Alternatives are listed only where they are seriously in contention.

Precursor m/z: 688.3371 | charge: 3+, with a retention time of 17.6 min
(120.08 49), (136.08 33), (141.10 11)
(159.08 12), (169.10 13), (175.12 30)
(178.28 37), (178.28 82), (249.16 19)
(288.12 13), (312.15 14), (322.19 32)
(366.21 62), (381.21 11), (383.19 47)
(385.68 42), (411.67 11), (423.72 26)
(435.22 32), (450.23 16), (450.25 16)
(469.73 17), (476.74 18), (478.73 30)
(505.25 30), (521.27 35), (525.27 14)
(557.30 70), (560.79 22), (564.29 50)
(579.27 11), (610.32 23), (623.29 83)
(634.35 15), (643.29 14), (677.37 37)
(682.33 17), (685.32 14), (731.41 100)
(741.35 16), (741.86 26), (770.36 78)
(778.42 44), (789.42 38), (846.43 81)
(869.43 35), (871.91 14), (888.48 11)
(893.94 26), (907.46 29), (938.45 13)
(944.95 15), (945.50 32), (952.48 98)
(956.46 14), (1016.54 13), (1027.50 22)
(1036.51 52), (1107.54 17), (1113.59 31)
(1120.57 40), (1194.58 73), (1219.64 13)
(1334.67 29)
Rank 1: HATGGAQFVSAEETLNQFR [99%]
Monoisotopic mass: 2061.9868 Da
Intensity explained: 46%
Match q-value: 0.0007
Protein match: Putative dipeptidase YkvY (ykvY, O31689)
Marked peaks: 120.08 is imm. F | 159.08 is int(TG) | 175.12 is y1+ | 288.12 is int(SAE) | 312.15 is b7++ | 322.19 is y2+ | 385.68 is b8++ | 435.22 is b9++ | 450.25 is y3+ | 469.73 is b10-H2O++ | 478.73 is b10++ | 505.25 is b11-H2O++ | 564.29 is y4+ | 623.29 is b7+ | 643.29 is b13++ | 677.37 is y5+ | 682.33 is prec-H2O+++ | 741.35 is b15-H2O++ | 741.86 is b15-H2O++ 13C | 770.36 is b8+ | 778.42 is y6+ | 869.43 is b9+ | 907.46 is y7+ | 938.45 is b10-H2O+ | 944.95 is b18++ | 956.46 is b10+ | 1027.50 is b11+ | 1036.51 is y8+ | 1107.54 is y9+ | 1194.58 is y10+

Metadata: Derived from Bacillus subtilis subsp. subtilis str. 168. The sample: strain: 168; material: cells, soluble proteome; treatment: in-cell crosslinking with DSSO; extract: crosslinked peptides enriched by cation exchange and size exclusion chromatography. The proteins were cleaved with trypsin. MS instrument: Orbitrap Fusion Lumos.